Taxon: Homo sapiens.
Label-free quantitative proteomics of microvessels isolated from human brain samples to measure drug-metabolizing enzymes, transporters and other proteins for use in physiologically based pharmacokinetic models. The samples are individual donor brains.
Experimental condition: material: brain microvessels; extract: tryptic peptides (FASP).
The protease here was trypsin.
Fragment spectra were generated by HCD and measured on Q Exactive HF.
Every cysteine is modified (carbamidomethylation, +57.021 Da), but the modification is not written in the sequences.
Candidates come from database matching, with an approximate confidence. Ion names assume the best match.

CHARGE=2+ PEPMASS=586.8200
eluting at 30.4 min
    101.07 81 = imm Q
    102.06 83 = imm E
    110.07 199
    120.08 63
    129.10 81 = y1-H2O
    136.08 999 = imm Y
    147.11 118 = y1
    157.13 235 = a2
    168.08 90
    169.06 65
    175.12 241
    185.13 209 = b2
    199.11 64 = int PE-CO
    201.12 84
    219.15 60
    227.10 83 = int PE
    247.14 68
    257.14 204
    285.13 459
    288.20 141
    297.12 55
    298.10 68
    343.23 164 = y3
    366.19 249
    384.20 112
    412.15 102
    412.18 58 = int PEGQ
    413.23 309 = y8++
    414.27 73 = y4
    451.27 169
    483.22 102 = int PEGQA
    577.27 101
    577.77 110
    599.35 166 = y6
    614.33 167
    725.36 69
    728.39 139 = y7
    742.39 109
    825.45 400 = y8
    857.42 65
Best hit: ALYPEGQAPVK
Match probability: 99%
PTMs: none; Molecular formula: C54H85N13O16; Bonds covered: 7 of 10; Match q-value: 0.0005; Measured neutral mass: 1171.625 Da